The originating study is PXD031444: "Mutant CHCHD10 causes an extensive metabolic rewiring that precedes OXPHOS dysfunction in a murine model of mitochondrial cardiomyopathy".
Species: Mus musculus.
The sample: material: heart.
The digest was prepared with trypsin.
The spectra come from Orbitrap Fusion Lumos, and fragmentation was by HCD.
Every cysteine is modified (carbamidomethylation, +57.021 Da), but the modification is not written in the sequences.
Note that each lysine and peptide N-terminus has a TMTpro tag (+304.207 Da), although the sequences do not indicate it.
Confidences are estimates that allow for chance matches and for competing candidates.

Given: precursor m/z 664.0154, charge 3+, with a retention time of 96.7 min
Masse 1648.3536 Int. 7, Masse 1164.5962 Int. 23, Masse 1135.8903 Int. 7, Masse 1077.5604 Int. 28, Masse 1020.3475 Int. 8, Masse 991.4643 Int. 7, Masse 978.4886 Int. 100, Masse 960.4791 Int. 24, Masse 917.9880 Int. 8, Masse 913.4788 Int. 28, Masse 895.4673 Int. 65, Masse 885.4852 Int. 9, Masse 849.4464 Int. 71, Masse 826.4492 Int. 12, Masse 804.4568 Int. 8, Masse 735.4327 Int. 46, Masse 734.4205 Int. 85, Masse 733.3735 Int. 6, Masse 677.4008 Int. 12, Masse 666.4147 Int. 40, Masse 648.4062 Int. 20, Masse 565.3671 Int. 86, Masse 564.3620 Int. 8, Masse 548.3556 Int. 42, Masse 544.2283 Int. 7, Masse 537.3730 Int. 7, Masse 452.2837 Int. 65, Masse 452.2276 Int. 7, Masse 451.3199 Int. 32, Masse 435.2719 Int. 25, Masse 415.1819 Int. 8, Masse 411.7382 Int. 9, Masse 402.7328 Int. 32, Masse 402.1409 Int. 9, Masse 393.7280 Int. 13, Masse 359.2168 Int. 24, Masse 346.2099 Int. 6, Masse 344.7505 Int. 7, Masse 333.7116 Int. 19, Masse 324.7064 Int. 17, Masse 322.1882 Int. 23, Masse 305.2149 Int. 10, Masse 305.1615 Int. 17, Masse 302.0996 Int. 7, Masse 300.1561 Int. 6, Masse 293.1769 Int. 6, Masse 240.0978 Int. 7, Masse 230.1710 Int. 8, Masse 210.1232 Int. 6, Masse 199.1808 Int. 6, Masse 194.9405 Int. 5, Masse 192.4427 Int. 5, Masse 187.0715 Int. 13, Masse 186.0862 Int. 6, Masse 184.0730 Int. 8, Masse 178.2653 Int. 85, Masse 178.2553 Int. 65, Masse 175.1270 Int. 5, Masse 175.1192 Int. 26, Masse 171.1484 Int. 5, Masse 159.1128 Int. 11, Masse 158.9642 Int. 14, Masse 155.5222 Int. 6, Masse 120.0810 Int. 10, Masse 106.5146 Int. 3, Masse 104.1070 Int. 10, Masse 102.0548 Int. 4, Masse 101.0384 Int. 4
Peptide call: FLTCSVEDGELIFR - 99%
PTMs: only the fixed ones | Chemical formula: C83[13C]7H141N19[15N]2O27S | Monoisotopic mass: 1989.0202 Da | Error: +2.1 ppm | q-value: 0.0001 | Protein match: Phytanoyl-CoA hydroxylase-interacting protein (Phyhip, Q8K0S0) | Location: 264-277 | Organism: Mus musculus
Peaks accounted for:
- 102.05: imm E
- 120.08: imm F
- 175.12: y1
- 187.07: internal GE
- 300.16: internal GEL
- 302.10: internal EDG
- 305.16: y2-NH3
- 305.21: tag ion
- 322.19: y2
- 415.18: internal DGEL
- 435.27: y3
- 452.28: b1
- 537.37: a2
- 548.36: y4
- 565.37: b2
- 648.41: b3-H2O
- 666.41: b3
- 677.40: y5
- 734.42: y6
- 826.45: b4
- 849.45: y7
- 885.49: a5
- 895.47: b5-H2O
- 913.48: b5
- 960.48: y8-H2O
- 978.49: y8
- 1077.56: y9
- 1164.60: y10